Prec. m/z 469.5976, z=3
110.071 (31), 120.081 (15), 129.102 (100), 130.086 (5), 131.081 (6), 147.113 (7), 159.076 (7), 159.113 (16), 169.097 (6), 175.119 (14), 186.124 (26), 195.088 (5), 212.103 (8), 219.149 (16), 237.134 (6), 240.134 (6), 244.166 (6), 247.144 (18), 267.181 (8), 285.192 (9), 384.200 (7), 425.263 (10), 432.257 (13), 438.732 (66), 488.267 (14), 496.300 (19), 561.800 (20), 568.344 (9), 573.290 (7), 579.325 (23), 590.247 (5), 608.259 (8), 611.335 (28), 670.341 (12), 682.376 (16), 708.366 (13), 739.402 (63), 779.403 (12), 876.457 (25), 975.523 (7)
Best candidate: GKVFVHGWAHLR, probability 99%
Formula: C67H99N21O13 | Monoisotopic mass: 1405.7731 Da | Share of listed intensity explained: 64% | Cleavages seen: 9 of 11
Labelled peaks: 175.12 y1, 425.26 y3, 496.30 y4, 682.38 y5, 739.40 y6, 876.46 y7, 438.73 y7(2+), 975.52 y8, 488.27 y8(2+), 561.80 y9(2+), 611.34 y10(2+), 186.12 b2, 285.19 b3, 432.26 b4, 169.10 b2-NH3, 267.18 b3-H2O, 195.09 internal HG, 219.15 internal VF-CO, 237.13 internal VH, 247.14 internal VF, 384.20 internal FVH, 110.07 imm. H, 120.08 imm. F

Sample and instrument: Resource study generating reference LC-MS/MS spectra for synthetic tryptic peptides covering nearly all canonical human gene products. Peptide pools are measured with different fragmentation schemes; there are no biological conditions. The sample: run type: standard. These are HCD spectra. Origin: chemical peptide synthesis.